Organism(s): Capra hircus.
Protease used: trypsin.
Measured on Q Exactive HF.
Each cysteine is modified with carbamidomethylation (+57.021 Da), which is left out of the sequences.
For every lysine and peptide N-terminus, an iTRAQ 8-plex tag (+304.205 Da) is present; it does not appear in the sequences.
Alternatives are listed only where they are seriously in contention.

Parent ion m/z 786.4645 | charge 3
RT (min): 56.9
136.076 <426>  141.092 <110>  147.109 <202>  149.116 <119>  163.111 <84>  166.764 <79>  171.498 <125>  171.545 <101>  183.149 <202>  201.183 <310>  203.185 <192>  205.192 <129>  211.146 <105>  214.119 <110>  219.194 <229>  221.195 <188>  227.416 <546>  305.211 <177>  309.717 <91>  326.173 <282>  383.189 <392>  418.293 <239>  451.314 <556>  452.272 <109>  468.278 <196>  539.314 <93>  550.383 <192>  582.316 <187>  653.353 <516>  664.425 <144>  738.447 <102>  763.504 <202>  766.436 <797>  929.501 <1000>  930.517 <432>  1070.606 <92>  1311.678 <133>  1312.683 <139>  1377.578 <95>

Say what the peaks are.
- b5, 929.50
- b4, 766.44
- y1, 451.31
- b3, 653.35
- imm(Y), 136.08
- internal-PLDG, 383.19
- y4, 763.50
- b1, 468.28
- y2, 550.38
- b2, 582.32
- cleaved tag, 305.21
- y3, 664.43
- b9 13C, 1312.68
- b9, 1311.68
- internal-VN, 214.12

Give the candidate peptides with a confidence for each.
1. YNALYPLDGLAVVNVK, probability 0.90

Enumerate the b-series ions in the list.
b1, b2, b3, b4, b5 and b9.